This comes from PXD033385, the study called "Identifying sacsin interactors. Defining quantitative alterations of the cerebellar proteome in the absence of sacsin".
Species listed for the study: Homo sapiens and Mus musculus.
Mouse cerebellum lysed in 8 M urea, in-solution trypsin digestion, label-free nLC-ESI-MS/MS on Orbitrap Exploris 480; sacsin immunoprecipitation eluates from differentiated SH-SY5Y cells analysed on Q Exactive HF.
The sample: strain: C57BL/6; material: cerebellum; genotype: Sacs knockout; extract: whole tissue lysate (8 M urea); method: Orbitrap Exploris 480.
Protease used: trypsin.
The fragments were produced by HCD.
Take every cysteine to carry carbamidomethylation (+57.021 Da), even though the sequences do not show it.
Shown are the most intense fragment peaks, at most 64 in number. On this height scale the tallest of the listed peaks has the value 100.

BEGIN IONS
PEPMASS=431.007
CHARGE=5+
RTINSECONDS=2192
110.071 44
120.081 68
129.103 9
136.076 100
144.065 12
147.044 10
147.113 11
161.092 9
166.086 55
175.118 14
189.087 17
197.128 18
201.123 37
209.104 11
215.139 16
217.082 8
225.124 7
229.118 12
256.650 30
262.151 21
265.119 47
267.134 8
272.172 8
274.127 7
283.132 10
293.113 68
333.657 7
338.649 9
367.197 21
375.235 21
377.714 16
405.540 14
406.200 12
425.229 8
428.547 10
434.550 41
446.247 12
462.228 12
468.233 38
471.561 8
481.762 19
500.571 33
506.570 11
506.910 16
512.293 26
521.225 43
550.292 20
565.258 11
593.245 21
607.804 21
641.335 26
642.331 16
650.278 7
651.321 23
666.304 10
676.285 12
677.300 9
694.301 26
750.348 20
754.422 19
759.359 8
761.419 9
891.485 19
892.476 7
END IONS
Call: YEIDLDTSDHAHLEHISR
ID confidence: firm, 99%
Calculated monoisotopic mass: 2150.0029 Da
Share of listed intensity explained: 64%
Organism: Mus musculus
Measured neutral mass: 2149.999 Da
Fragment matches:
mz,ion
110.071,immonium H
136.076,immonium Y
161.092,int TS-CO
175.118,y1
189.087,int TS
201.123,int IS
209.104,int HA
217.082,int DT
229.118,int ID
256.650,y4^2
262.151,y2
265.119,a2
293.113,b2
367.197,y9^3
375.235,y3
377.714,y6^2
405.540,y10^3
406.200,b3
434.550,y11^3
446.247,y7^2
468.233,y12^3
481.762,y8^2
506.570,y13^3
512.293,y4
521.225,b4
550.292,y9^2
607.804,y10^2
641.335,y5
651.321,y11^2
750.348,y13-H2O^2
754.422,y6
759.359,y13^2
891.485,y7